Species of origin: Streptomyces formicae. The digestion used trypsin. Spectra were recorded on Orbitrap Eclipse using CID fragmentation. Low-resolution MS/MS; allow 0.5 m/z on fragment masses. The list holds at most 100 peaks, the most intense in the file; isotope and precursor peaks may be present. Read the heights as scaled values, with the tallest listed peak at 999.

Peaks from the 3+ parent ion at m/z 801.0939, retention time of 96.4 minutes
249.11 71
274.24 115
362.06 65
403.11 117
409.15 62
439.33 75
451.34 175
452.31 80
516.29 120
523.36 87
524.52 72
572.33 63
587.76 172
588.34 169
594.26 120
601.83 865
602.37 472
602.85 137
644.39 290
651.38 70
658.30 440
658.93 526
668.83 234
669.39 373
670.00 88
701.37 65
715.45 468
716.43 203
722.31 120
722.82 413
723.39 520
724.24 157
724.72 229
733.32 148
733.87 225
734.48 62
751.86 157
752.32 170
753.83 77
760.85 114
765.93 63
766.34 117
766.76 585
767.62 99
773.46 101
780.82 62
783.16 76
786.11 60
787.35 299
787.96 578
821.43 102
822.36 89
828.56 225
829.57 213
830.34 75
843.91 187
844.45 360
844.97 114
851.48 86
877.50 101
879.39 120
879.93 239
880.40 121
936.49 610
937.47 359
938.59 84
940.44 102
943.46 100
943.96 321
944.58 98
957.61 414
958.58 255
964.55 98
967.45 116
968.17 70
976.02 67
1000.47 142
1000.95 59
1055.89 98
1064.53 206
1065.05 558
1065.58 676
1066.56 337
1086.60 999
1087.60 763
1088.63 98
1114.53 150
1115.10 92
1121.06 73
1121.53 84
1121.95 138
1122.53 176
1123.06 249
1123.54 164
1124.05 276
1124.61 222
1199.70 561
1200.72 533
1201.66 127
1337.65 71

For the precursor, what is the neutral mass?
From (m/z − 1.00728) × 3 we get 2400.260 Da.

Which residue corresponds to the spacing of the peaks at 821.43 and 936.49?
The step is 115.06; aspartate (D) has residue mass 115.03 and matches it.

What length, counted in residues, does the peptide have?
It has 18 residues.

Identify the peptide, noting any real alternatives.
(tmtpro)-FAAQVDEHLEELAQLEVR
Estimated probability: 0.99

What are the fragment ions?
274.24 = y2; 403.11 = y3; 516.29 = y4; 523.36 = b2; 601.83 = b8^2; 644.39 = y5; 658.30 = b9^2; 668.83 = y11^2; 715.45 = y6; 716.43 = y6+i; 722.82 = b10^2; 733.87 = y12^2; 787.35 = b11^2; 821.43 = b5; 828.56 = y7; 843.91 = b12^2; 879.39 = b13^2; 936.49 = b6; 937.47 = b6+i; 940.44 = y16^2 or y8-17; 943.96 = b14^2; 957.61 = y8; 958.58 = y8+i; 1064.53 = b16^2; 1065.58 = b7; 1066.56 = b7+i; 1086.60 = y9; 1087.60 = y9+i; 1199.70 = y10; 1200.72 = y10+i

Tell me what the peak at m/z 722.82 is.
The peak at m/z 722.82 is assigned to b10^2, which represents the first 10 residues (FAAQVDEHLE), charge 2+.

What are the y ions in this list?
y2, y3, y4, y5, y6, y7, y8, y9, y10, y11 and y12.